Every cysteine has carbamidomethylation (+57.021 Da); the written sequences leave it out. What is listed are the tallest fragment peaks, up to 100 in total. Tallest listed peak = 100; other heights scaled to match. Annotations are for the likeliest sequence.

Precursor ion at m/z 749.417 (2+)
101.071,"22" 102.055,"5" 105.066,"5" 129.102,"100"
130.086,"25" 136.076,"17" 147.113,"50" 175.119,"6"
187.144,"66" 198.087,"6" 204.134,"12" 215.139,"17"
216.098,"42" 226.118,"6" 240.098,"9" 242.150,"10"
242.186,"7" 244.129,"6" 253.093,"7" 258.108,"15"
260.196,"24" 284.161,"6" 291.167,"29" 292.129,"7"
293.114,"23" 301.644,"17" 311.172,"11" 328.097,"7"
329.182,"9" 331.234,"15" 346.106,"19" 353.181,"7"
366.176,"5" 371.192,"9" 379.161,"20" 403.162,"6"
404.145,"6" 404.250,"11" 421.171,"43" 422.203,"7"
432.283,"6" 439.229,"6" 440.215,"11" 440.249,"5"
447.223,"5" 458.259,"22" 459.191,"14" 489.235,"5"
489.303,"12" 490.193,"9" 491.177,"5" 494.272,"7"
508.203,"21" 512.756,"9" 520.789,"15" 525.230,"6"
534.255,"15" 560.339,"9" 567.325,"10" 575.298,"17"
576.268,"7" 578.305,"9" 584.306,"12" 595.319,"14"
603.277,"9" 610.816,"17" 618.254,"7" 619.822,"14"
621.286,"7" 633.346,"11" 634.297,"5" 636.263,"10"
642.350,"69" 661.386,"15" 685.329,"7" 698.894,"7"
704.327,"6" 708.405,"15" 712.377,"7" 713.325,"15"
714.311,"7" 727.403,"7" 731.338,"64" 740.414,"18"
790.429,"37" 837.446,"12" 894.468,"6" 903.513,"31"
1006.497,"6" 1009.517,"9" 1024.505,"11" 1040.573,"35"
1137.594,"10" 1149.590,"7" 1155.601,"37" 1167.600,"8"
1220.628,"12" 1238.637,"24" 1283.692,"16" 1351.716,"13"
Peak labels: 102.06 [imm E]; 129.10 [y1-H2O]; 130.09 [y1-NH3]; 147.11 [y1]; 187.14 [a2]; 215.14 [b2]; 242.19 [y2-H2O]; 244.13 [int(KD)]; 253.09 [int(DH)]; 260.20 [y2]; 331.23 [y3]; 366.18 [int(DHL)]; 432.28 [y4]; 440.25 [b4-H2O]; 458.26 [b4]; 489.30 [y5]; 494.27 [int(IKDH)]; 520.79 [y10^2]; 560.34 [y6]; 567.33 [a5]; 575.30 [b11-H2O^2]; 578.31 [y11^2]; 584.31 [b11^2]; 595.32 [b5]; 610.82 [b12-H2O^2]; 619.82 [b12^2]; 633.35 [y12-H2O^2]; 642.35 [y12^2]; 661.39 [y7]; 698.89 [y13^2]; 708.41 [b6]; 740.41 [p-H2O^2]; 790.43 [y8]; 837.45 [b7]; 903.51 [y9]; 1040.57 [y10]; 1137.59 [y11-H2O]; 1149.59 [b11-H2O]; 1155.60 [y11]; 1167.60 [b11]; 1220.63 [b12-H2O]; 1238.64 [b12]; 1283.69 [y12]; 1351.72 [b13]
Possible peptides:
* TIKDHLETAGTAIK (very strong, 99%)
Mods: none
Bonds covered: 13 of 13
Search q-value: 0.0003
Residues the ladder does not order: none

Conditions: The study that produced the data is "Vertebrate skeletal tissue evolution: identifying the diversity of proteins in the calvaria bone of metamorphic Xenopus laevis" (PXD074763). Biological source: Xenopus laevis. The sample: material: calvaria bone (frontoparietal); time: stage NF60 (metamorphic tadpole). For digestion, trypsin was used. The fragmentation method was HCD, and the measurements were made on Q Exactive HF-X.